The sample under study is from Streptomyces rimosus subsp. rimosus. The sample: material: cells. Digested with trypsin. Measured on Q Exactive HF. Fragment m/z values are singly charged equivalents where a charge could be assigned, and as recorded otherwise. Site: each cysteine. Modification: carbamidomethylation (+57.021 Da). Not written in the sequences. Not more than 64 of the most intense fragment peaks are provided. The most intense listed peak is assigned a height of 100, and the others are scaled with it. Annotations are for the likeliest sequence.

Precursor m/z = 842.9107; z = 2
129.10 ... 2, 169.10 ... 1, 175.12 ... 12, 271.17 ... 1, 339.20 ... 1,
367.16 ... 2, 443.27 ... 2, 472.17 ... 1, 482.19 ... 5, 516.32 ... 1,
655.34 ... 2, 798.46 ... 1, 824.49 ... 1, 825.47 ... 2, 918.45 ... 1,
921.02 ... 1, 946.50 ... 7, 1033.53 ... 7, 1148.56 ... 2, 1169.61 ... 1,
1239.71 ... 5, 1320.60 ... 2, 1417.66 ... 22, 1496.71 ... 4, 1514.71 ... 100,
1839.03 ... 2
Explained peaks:
| m/z | ion |
|---|---|
| 175.12 | y1 +R |
| 946.50 | y10 |
| 1033.53 | y11 +S |
| 1148.56 | y12 +D |
| 1320.60 | y14 +GD |
| 1417.66 | y15 +P |
| 1514.71 | y16 +P |
| 271.17 | y2-NH3 |
| 1496.71 | y16-H2O |
| 169.10 | int. AP |
| 367.16 | int. PPGD |
| 472.17 | int. PGDDS |
| 482.19 | int. PPGDD |
Peptide candidates:
1. VAPPGDDSPGSSGSSVLR (confidence 0.90)
Mods: none
Molecular formula: C69H113N21O28
Matched intensity: 88%
Backbone bonds with an ion: 7 of 17
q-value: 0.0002
Source protein: Cyclic 3',5'-adenosine monophosphate phosphodiesterase (SRIMR7_21160, A0ABY3Z3F6)
Protein positions: 4-21
Organism: Streptomyces rimosus